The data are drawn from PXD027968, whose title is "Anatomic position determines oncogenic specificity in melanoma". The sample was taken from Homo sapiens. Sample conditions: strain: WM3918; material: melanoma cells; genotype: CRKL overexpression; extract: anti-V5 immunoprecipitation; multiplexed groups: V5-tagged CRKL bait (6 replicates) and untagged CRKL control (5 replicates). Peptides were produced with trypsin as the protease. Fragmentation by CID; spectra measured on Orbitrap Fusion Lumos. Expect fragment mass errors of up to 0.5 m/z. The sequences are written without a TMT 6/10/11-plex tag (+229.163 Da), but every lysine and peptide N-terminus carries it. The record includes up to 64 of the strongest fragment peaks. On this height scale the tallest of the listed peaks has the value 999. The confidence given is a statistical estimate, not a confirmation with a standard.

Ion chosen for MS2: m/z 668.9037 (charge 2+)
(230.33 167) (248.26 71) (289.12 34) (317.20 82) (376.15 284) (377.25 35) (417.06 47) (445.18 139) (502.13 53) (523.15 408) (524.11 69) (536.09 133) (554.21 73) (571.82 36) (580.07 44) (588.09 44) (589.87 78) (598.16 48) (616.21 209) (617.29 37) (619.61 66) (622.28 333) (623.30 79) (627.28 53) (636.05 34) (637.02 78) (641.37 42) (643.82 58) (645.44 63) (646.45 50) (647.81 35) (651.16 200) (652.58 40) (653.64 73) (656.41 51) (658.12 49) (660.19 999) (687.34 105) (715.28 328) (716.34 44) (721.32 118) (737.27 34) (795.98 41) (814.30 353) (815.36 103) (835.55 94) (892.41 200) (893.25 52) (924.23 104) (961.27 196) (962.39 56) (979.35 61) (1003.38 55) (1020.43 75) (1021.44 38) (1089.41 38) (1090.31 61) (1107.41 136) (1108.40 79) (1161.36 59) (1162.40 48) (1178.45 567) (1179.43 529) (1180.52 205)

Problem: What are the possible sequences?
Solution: SQGNVVFK
Match confidence: secure

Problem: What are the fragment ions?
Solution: 289.12 a1+, 317.20 b1+, 376.15 y1+, 377.25 y1+ iso1, 417.06 a2+, 445.18 b2+, 502.13 b3+, 523.15 y2+, 524.11 y2+ iso1, 598.16 b4-H2O+, 616.21 b4+, 617.29 b4+ iso1, 622.28 y3+, 623.30 y3+ iso1, 660.19 prec-H2O++, 687.34 a5+, 715.28 b5+, 716.34 b5+ iso1, 721.32 y4+, 814.30 b6+, 815.36 b6+ iso1, 835.55 y5+, 892.41 y6+, 893.25 y6+ iso1, 961.27 b7+, 962.39 b7+ iso1, 1003.38 y7-NH3+, 1020.43 y7+, 1021.44 y7+ iso1

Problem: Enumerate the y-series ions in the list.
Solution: y1, y2, y3, y4, y5, y6 and y7.

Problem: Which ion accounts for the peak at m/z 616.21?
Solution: That peak, m/z 616.21, is b4+: the first 4 residues (SQGN), charge 1+.

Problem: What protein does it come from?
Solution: Small ribosomal subunit protein mS25 (MRPS25, P82663), residues 17 to 24.

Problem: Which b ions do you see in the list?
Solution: b1, b2, b3, b4, b5, b6 and b7.